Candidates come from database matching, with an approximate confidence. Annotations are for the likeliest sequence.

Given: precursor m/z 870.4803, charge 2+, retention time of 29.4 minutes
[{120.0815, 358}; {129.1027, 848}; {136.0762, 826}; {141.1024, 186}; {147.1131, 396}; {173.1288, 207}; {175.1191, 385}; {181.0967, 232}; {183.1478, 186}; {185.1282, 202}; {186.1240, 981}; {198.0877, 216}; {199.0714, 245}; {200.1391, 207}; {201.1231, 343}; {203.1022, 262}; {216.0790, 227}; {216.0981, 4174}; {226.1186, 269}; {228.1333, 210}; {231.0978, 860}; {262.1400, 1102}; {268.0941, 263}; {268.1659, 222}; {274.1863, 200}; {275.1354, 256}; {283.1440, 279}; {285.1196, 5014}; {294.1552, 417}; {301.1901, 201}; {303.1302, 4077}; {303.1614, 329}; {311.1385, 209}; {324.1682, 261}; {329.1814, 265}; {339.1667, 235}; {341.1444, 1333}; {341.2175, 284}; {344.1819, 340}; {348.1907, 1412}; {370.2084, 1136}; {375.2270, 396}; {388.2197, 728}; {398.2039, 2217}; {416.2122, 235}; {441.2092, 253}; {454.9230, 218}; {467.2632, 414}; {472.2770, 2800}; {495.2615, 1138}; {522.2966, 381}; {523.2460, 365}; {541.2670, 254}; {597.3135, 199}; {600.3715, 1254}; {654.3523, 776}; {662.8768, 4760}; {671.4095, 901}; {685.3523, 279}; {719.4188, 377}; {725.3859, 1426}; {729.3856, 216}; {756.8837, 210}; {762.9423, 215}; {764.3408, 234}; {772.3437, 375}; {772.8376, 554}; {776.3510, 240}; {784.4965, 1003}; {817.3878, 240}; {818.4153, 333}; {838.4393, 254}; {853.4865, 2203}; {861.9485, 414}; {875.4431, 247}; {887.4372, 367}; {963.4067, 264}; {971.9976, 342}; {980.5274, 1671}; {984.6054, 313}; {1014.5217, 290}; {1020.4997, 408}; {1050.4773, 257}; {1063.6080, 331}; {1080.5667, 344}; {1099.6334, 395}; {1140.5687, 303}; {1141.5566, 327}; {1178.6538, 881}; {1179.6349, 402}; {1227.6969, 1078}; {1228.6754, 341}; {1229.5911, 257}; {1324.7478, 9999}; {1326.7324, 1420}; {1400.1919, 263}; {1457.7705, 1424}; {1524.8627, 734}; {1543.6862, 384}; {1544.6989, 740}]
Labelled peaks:
  147.1131 y1 +K
  262.1400 y2 +D
  375.2270 y3 +I
  472.2770 y4 +P
  600.3715 y5 +K
  671.4095 y6 +A
  784.4965 y7 +L
  984.6054 y9 +SL
  1099.6334 y10 +D
  1227.6969 y12 +GA
  1324.7478 y13 +P
  662.8768 y13++
  719.4188 y14++ +L
  1524.8627 y15 +S
  762.9423 y15++
  216.0981 b2 +SQ
  303.1302 b3 +S
  416.2122 b4 +L
  129.1027 y1-H2O
  198.0877 b2-H2O
  199.0714 b2-NH3
  285.1196 b3-H2O
  398.2039 b4-H2O
  495.2615 b5-H2O
  275.1354 a3
  388.2197 a4
  173.1288 int SL-CO
  185.1282 int LA
  200.1391 int AK
  201.1231 int SL
  226.1186 int PGA
  268.1659 int LPG
  329.1814 int QSL
  341.1444 int PGAD
Likeliest peptide: SQSLPGADSLLAKPIDK
Certainty: 99%
Other possibilities: none
Modifications: none
Molecular formula: C76H130N20O26
Error: -0.3 ppm
Share of listed intensity explained: 60%
Protein match: Transformation/transcription domain-associated protein (TRRAP, Q9Y4A5)
Taxon: Homo sapiens

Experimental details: This sample is of Homo sapiens origin. Recorded for this sample: run type: fraction series; strain: MHCC97H; material: cells; health: hepatocellular carcinoma; method: Q Exactive, data-dependent LC-MS/MS; fraction: fraction 7. Peptides were fragmented with HCD.